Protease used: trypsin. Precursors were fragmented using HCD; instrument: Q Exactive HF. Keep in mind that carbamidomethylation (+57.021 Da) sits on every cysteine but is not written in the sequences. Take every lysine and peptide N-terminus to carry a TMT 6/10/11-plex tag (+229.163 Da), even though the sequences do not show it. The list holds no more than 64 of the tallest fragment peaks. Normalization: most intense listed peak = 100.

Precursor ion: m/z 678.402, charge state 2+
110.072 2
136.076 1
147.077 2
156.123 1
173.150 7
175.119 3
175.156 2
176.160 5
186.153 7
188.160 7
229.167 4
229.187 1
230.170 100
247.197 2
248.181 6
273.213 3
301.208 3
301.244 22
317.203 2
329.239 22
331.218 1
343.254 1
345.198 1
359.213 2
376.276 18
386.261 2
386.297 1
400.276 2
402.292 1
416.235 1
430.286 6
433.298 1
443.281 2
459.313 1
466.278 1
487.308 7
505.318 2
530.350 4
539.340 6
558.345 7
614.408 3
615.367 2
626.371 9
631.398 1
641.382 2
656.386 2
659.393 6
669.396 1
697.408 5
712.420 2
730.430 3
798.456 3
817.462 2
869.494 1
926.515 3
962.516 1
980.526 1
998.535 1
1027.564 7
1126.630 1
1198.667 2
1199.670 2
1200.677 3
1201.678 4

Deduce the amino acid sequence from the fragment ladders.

Converting the precursor at m/z 678.402 (2+) to neutral mass gives 1354.789 Da.

Beginning at water plus a proton (19.018), read the y ions from the C-terminus:
y1 376.276: +357.258 = K(+229.16)
y2 539.340: +163.064 = Y
y3 626.371: +87.031 = S
y4 697.408: +71.037 = A
y5 798.456: +101.048 = T
y6 869.494: +71.038 = A
y7 926.515: +57.021 = G
y8 1027.564: +101.049 = T
From the last y ion up to MH+: 328.23 = V with the terminal +229.16

b ladder, starting at 1.007 for a proton, read from the N-terminus:
b1 329.239: +328.232 = V with the terminal +229.16
b2 430.286: +101.047 = T
b3 487.308: +57.022 = G
b4 558.345: +71.037 = A
b5 659.393: +101.048 = T
b6 730.430: +71.037 = A
b7 817.462: +87.032 = S
b8 980.526: +163.064 = Y
What is left from the last b ion to MH+ less water: 357.26 = K(+229.16)

Matched peptide: VTGATASYK. Calculated mass: 1354.786 Da.

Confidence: almost certain
Fragment ions:
136.08,imm Y
230.17,intact tag
301.24,a(1)
329.24,b(1)
376.28,y(1)
402.29,a(2)
430.29,b(2)
459.31,a(3)
487.31,b(3)
530.35,a(4)
539.34,y(2)
558.35,b(4)
626.37,y(3)
631.40,a(5)
641.38,b(5)-18
659.39,b(5)
669.40,prec-18^2
697.41,y(4)
712.42,b(6)-18
730.43,b(6)
798.46,y(5)
817.46,b(7)
869.49,y(6)
926.52,y(7)
962.52,b(8)-18
980.53,b(8)
1027.56,y(8)